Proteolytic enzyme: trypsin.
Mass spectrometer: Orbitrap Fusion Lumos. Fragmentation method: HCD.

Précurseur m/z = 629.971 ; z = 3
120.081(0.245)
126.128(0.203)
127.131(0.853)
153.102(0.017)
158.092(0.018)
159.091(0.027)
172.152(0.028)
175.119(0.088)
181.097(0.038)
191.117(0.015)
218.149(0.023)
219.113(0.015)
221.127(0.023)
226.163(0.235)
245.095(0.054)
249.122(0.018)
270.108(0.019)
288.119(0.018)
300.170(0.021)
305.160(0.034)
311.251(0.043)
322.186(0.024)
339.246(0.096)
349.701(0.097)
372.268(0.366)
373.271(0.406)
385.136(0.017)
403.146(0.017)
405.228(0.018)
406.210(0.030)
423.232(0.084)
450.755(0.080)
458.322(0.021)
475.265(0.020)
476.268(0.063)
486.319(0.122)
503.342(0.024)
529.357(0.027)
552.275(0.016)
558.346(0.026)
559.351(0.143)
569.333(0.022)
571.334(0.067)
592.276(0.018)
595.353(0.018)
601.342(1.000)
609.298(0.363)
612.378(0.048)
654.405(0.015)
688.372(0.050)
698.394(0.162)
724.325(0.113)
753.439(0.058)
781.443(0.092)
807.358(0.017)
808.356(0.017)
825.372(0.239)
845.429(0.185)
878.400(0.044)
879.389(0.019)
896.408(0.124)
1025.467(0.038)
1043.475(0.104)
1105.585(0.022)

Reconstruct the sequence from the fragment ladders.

The precursor ion (m/z 629.971, charge 3+) has a neutral mass of 1886.891 Da.

With water plus a proton (19.018) as the starting point, the y ladder from the C-terminus reads:
y1 175.119: +156.101 = R
y2 322.186: +147.067 = F
y3 423.232: +101.046 = T
y4 552.275: +129.043 = E
y5 609.298: +57.023 = G
y6 724.325: +115.027 = D
y7 825.372: +101.047 = T
y8 896.408: +71.036 = A
y9 1043.475: +147.067 = F
Whole peptide (MH+) minus the last y ion: 844.42 = a stretch of undetermined residues

From the N-terminus, the b series, with one proton (1.007) as its origin:
b 601.342: +600.335 = a stretch of undetermined residues
b 698.394: +97.052 = P
b 845.429: +147.035 = M(+15.99)

What the steps support is [600.335]PM[Oxidation]FATDGETFR; they leave the rest open.

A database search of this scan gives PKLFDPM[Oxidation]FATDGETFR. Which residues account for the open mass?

- PKLFD: calculated 600.327, observed 600.335
Calculated mass 1886.887 Da; observed 1886.891 Da.

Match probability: 99%
Fragment ions: 175.119: y1+, 322.186: y2+, 423.232: y3+, 552.275: y4+, 609.298: y5+, 724.325: y6+, 825.372: y7+, 896.408: y8+, 1043.475: y9+, 601.342: b5+, 698.394: b6+, 349.701: b6++, 845.429: b7+, 158.092: y1-NH3+, 305.160: y2-NH3+, 405.228: y3-H2O+, 406.210: y3-NH3+, 592.276: y5-NH3+, 807.358: y7-H2O+, 808.356: y7-NH3+, 878.400: y8-H2O+, 879.389: y8-NH3+, 1025.467: y9-H2O+, 191.117: internal-FA-CO, 219.113: internal-FA, 221.127: internal-TF-CO, 245.095: internal-PM[Oxidation], 249.122: internal-TF, 270.108: internal-ATD-H2O, 288.119: internal-ATD, 403.146: internal-TDGE, 120.081: imm F